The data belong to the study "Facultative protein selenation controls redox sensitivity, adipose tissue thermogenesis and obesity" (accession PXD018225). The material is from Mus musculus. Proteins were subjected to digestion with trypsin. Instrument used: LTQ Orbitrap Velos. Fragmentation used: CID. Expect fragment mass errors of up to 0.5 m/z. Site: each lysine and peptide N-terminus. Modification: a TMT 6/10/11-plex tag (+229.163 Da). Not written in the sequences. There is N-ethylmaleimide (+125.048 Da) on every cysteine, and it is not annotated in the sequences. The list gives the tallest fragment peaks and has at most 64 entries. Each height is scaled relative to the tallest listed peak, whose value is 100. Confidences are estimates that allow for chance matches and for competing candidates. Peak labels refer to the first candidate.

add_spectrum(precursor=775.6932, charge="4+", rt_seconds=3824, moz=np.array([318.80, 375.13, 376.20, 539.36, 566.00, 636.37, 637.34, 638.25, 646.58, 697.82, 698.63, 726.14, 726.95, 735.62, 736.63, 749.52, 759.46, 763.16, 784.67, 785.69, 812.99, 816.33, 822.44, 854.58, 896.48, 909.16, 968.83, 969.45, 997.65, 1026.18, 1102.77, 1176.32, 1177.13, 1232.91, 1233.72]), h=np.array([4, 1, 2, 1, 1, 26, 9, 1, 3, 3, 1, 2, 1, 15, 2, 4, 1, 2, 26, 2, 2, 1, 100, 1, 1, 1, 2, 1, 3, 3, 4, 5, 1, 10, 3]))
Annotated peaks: 636.37 -> y(3)+; 318.80 -> y(3)++; 749.52 -> y(4)+; 968.83 -> b(11)++; 646.58 -> b(11)+++; 997.65 -> b(12)++; 697.82 -> b(13)+++; 735.62 -> b(14)+++; 1176.32 -> b(15)++; 784.67 -> b(15)+++; 1232.91 -> b(16)++; 822.44 -> b(16)+++; 637.34 -> y(3)+ isotope
Leading candidate: KKGEPGPPDCDGPLFLPYK [firm]
PTMs: only the fixed ones | Precursor mass error: +4.9 ppm | Intensity explained: 85% | Protein: Ribosome-binding protein 1 (Rrbp1, Q99PL5) | Location: 836-854 | Taxon: Mus musculus